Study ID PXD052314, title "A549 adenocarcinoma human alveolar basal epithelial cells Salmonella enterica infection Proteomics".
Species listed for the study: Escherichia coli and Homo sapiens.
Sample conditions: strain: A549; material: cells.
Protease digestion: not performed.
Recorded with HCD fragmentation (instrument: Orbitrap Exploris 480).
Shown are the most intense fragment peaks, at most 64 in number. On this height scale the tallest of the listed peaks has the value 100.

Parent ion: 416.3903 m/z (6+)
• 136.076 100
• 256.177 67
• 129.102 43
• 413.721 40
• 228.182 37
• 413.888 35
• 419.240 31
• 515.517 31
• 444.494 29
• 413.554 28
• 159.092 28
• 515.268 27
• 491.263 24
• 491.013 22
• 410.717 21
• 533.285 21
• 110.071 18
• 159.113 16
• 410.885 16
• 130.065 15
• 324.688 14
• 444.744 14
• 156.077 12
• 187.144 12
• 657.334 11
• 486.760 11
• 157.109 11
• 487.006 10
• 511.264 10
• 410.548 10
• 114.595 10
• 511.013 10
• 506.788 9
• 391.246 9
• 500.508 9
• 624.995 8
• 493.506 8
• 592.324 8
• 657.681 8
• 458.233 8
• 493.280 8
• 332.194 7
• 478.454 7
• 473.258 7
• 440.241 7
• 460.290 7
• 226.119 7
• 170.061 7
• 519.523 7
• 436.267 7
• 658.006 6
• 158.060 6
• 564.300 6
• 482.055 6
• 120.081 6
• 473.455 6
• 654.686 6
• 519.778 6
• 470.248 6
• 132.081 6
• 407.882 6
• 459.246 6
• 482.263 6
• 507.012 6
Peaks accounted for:
y3	332.194
y4	460.290
y6++	324.688
y15+++	592.324
b2	256.177
b3	419.240
b4	533.285
b2-NH3++	120.081
b7-H2O++	458.233
a2	228.182
a3	391.246
p-NH3^6	413.554
imm. Y	136.076
imm. W	159.092
p-NH3^6 isotope	413.721
p-NH3^6 2nd isotope	413.888
Candidates:
- RVYNWDVKRRNKDDSTKNKA | fairly high
Modified residues: none; Formula: C106H173N37O33; Explained intensity: 44%; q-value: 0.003; Protein: Prefoldin subunit 3 (VBP1, P61758)